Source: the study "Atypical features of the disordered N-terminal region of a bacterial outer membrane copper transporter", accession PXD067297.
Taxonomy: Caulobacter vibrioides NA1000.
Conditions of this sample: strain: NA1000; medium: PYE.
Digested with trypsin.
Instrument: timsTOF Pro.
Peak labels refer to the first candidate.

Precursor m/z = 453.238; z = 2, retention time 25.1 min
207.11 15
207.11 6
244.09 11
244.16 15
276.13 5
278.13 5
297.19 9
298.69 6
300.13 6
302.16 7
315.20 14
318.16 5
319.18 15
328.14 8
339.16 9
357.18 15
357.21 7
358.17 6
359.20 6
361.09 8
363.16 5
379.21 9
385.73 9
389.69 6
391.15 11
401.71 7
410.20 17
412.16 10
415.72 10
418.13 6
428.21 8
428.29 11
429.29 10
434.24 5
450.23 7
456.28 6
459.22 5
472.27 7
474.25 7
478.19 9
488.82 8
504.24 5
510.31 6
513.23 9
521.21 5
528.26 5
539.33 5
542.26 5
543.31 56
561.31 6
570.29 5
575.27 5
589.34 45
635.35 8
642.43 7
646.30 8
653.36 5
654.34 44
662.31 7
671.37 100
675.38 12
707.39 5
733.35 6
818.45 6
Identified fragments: 671.37 -> y(6) | 543.31 -> y(5) | 654.34 -> y(6)-NH3 | 244.16 -> y(2) | 357.18 -> internal QDL | 315.20 -> y(3) | 478.19 -> b(4) | 428.21 -> internal QDLA | 662.31 -> b(6) | 818.45 -> y(7) | 207.11 -> a(2) | 504.24 -> internal FQDL | 363.16 -> b(3) | 653.36 -> y(6)-H2O
Sequence: SFQDLAPK
Assignment confidence: almost certain
Modifications: none
Molecular formula: C41H64N10O13
Calculated mass: 904.4654 Da
Backbone bonds with an ion: 6 of 7
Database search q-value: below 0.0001
Cleavage: one end was not made by the enzyme